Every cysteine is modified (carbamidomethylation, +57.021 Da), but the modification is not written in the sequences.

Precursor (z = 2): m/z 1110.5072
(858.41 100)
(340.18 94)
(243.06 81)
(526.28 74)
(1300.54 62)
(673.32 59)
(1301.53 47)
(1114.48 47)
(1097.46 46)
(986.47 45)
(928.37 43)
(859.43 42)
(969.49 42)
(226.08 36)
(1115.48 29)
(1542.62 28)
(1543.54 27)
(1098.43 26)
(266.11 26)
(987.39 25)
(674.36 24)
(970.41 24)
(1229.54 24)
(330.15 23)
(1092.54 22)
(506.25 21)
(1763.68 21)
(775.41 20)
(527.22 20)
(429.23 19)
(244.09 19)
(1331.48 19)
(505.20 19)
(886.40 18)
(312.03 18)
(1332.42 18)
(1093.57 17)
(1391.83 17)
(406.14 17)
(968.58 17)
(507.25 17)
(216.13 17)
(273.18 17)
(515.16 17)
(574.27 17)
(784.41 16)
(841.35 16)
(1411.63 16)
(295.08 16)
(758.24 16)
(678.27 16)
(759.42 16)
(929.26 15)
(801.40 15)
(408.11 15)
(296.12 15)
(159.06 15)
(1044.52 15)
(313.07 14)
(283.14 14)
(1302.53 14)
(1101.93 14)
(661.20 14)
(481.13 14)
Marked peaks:
- 159.06: Imm-W
- 226.08: b2-17
- 243.06: b2
- 266.11: y2-17
- 283.14: y2
- 312.03: b3-18
- 330.15: b3
- 340.18: y3
- 515.16: b5
- 526.28: y4
- 527.22: y4 M+1
- 661.20: b6-17
- 673.32: y5
- 674.36: y5 M+1
- 678.27: b6
- 775.41: b7-17
- 784.41: y6-17
- 801.40: y6
- 841.35: y7-17
- 858.41: y7
- 859.43: y7 M+1
- 986.47: y8
- 987.39: y8 M+1
- 1044.52: y17-18^2+
- 1097.46: y9-17
- 1098.43: y9-17 M+1
- 1114.48: y9
- 1115.48: y9 M+1
- 1300.54: y10
- 1301.53: y10 M+1
- 1411.63: y11-17
- 1542.62: y12
- 1543.54: y12 M+1
Matches:
1. NQSQGYNQWQQGQFWGQK(+8.01): 0.99
Formula: C92[13C]6H134N28[15N]2O30; Theoretical neutral mass: 2219.0024 Da; Share of listed intensity explained: 66%; Source protein: Heterogeneous nuclear ribonucleoprotein U (HNRNPU, Q00839); Protein positions: 797-814; Species: Homo sapiens; Neutral mass: 2219.000 Da; Residues the ladder does not order: N1-Q2, Q4-G5, N7-Q8, Q17-K18

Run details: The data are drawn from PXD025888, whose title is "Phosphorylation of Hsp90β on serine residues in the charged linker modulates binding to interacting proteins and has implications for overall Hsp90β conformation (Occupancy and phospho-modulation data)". Sample organism: Homo sapiens. MS instrument: Orbitrap Fusion. MS2 resolution: low (0.5 m/z tolerance).